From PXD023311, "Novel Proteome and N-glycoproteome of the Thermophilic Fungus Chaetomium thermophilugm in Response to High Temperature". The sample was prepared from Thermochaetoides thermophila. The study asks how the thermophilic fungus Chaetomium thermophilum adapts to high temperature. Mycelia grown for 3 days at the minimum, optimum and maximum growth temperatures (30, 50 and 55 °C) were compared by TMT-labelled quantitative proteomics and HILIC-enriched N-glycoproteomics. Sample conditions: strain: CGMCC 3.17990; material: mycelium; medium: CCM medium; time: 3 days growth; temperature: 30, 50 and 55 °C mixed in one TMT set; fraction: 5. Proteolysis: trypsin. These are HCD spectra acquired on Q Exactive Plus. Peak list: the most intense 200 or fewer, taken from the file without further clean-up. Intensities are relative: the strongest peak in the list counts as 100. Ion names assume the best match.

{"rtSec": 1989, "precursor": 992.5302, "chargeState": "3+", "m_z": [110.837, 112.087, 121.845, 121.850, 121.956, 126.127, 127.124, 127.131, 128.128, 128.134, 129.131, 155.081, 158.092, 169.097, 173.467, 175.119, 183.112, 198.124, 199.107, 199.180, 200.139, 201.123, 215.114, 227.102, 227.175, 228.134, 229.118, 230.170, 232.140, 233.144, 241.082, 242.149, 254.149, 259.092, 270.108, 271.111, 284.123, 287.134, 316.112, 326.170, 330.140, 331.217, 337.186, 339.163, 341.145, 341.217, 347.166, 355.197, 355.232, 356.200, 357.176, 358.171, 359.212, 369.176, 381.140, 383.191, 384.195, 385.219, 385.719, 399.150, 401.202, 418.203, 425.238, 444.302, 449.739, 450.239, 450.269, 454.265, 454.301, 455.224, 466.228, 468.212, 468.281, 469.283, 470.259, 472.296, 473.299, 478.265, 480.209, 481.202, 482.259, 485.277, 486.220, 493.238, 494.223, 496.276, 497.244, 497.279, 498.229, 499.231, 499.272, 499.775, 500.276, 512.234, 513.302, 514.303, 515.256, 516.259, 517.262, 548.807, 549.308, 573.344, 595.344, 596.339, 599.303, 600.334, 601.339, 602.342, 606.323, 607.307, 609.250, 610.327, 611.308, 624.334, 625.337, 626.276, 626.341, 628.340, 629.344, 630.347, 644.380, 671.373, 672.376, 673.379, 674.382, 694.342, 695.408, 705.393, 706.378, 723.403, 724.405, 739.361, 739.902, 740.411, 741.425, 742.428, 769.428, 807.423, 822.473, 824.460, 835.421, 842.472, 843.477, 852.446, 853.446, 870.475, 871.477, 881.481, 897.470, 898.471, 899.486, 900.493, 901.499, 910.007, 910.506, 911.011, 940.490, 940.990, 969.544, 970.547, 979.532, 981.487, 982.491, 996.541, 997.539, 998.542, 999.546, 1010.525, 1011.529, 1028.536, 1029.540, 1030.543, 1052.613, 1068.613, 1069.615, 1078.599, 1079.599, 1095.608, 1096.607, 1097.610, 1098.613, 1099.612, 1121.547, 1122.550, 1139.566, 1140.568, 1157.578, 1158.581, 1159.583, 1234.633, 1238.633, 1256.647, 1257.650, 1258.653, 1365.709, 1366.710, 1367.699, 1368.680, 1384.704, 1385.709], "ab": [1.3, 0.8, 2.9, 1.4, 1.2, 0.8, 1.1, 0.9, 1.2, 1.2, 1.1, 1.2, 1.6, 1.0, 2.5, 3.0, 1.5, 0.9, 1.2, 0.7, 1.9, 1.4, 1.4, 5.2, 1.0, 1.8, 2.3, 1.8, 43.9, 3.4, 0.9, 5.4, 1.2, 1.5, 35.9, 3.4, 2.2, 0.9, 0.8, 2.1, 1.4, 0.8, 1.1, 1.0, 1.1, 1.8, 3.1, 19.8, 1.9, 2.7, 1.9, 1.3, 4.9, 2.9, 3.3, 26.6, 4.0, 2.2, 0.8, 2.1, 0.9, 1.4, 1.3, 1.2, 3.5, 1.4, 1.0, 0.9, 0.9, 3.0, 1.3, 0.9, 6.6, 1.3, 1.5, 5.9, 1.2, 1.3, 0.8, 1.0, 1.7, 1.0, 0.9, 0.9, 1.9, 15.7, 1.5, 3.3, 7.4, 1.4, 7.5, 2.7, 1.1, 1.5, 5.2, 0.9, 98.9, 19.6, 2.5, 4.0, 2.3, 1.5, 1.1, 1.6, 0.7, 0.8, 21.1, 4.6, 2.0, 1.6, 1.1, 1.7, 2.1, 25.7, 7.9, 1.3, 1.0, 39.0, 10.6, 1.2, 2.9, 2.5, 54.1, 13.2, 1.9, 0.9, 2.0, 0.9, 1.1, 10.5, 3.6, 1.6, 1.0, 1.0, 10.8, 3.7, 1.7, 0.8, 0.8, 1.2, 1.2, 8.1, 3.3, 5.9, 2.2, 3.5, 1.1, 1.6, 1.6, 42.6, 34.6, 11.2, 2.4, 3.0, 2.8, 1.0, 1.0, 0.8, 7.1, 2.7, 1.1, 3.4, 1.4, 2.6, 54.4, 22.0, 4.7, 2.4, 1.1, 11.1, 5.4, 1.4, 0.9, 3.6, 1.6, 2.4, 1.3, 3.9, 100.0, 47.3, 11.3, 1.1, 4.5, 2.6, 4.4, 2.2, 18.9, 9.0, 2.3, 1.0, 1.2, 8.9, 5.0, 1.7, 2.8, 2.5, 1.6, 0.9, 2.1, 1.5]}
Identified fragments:
112.087 R-17 immonium
126.127 reporter ion
127.124 reporter ion
127.131 reporter ion
128.128 reporter ion
128.134 reporter ion
129.131 reporter ion
155.081 int(PG)
158.092 y1-17
169.097 int(AP)
175.119 y1
199.107 int(PE-28)
199.180 int(IL-28)
200.139 int(QV-28)
201.123 int(EV-28)
215.114 y2-17
227.102 int(PE)
227.175 int(IL)
228.134 int(QV)
229.118 int(EV)
230.170 intact tag
232.140 y2
233.144 y2 13C
241.082 int(EE-18)
242.149 int(LQ)
254.149 int(VPG)
259.092 int(EE)
270.108 int(PGD)
271.111 int(PGD) 13C
284.123 int(PAD)
316.112 int(EEG)
326.170 int(PEV)
330.140 y3-17
331.217 a1
339.163 int(QVE-18)
341.145 int(PADG)
341.217 int(LQV)
347.166 y3
355.232 int(ILQ)
357.176 int(QVE)
359.212 b1
369.176 int(VPGD)
383.191 int(PGDI)
384.195 int(PGDI) 13C
401.202 int(EGTI)
418.203 y4
425.238 int(PEVV)
444.302 a2
454.301 int(ILQV)
470.259 int(DILQ)
472.296 b2
473.299 b2 13C
486.220 int(QVEE)
496.276 int(PGDIL)
497.244 y5-18
497.279 int(PGDIL) 13C
498.229 y5-17
499.231 y5-17 13C
515.256 y5
516.259 y5 13C
517.262 y5 13C2
573.344 a3
601.339 b3
602.342 b3 13C
610.327 y6-18
611.308 y6-17
624.334 int(PGDILQ)
625.337 int(PGDILQ) 13C
626.341 int(PGDILQ) 13C2
628.340 y6
629.344 y6 13C
630.347 y6 13C2
644.380 a4
672.376 b4
673.379 b4 13C
674.382 b4 13C2
741.425 y7
742.428 y7 13C
769.428 b5
824.460 y8-18
842.472 y8
843.477 y8 13C
870.475 a6
871.477 a6 13C
881.481 y9-18
898.471 b6
899.486 y9
900.493 y9 13C
901.499 y9 13C2
940.490 y18(2+)
940.990 y18(2+) 13C
969.544 a7
970.547 a7 13C
979.532 b7-18
997.539 b7
998.542 b7 13C
999.546 b7 13C2
1010.525 y10-18
1011.529 y10-18 13C
1028.536 y10
1029.540 y10 13C
1030.543 y10 13C2
1068.613 a8
1069.615 a8 13C
1078.599 b8-18
1079.599 b8-18 13C
1096.607 b8
1097.610 b8 13C
1098.613 b8 13C2
1099.612 b8 13C3
1139.566 y11-18
1140.568 y11-18 13C
1157.578 y11
1158.581 y11 13C
1159.583 y11 13C2
1238.633 y12-18
1256.647 y12
1257.650 y12 13C
1258.653 y12 13C2
1365.709 b11
1366.710 b11 13C
1384.704 y13
1385.709 y13 13C
Best hit: [TMT6plex]-EIEAPEVVPGDILQVEEGTIIPADGR
Estimated probability: 0.99
Error: -0.5 ppm | Intensity explained: 85% | Bonds covered: 22 of 25 | Source protein: Plasma membrane ATPase (CTHT_0008510, G0S027) | Protein positions: 187-212 | Observed mass: 2974.569 Da